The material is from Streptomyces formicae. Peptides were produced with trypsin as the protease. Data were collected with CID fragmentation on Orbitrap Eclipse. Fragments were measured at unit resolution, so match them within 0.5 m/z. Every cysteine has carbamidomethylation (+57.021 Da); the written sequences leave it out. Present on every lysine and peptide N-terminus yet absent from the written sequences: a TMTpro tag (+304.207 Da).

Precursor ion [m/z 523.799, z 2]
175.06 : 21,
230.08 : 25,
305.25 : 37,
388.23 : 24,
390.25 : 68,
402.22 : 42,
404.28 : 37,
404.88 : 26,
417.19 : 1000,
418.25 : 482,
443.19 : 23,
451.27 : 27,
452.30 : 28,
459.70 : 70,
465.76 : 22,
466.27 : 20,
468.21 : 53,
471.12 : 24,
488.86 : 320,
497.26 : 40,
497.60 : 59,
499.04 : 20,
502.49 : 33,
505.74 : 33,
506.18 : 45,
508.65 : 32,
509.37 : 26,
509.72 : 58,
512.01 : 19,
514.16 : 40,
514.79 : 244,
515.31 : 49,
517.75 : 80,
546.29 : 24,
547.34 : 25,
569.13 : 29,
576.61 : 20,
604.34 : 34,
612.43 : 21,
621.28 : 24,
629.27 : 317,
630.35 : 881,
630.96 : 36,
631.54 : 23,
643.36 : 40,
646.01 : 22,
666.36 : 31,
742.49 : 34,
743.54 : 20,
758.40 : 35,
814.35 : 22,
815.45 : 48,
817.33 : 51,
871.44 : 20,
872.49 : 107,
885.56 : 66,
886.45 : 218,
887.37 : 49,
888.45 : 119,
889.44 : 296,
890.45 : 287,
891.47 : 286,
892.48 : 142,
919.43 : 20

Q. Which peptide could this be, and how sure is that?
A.
1) IPDGAGGR (prob. 0.98)

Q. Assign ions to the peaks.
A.
175.06	y1
417.19	y5
629.27	y7
630.35	b3
758.40	b5
815.45	b6
872.49	b7
514.16	y6-H2O
497.26	b2-H2O
612.43	b3-H2O
390.25	a1
514.79	p-H2O++

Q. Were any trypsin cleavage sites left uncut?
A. No.

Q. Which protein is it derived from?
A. Salicylate hydroxylase (KY5_6593c, A0A291QIS9), residues 215 to 222.

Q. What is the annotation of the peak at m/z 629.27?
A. The ion observed at m/z 629.27 is y7. It represents the last 7 residues (PDGAGGR), charge 1+.

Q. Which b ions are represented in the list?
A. b3, b5, b6 and b7.